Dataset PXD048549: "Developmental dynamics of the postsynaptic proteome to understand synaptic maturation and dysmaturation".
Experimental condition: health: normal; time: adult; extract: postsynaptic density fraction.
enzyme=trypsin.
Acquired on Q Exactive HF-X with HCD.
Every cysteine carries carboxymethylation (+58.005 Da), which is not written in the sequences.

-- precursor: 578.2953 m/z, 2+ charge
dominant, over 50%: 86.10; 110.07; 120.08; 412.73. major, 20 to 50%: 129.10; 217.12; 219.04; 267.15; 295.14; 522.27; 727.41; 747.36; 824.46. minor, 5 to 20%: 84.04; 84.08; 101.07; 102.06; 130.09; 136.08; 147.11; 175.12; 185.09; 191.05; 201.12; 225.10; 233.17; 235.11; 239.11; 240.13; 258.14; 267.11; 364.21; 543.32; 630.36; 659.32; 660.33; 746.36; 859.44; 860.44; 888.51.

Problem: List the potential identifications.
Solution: GCLPPSPALSR [99%]

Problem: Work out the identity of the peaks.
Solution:
412.73 → y8++
86.10 → L/I immonium
727.41 → y7
824.46 → y8
219.04 → b2
175.12 → y1
364.21 → y7++
191.05 → a2
543.32 → y5
630.36 → y6

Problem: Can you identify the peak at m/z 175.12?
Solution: The ion y1 gives the peak at m/z 175.12; it corresponds to the last residue (R), charge 1+.

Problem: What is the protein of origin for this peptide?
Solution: Synaptopodin (SYNPO, A0A8I3X673, Callithrix jacchus), residues 1026 to 1036.

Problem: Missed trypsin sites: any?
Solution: Missed sites: 0.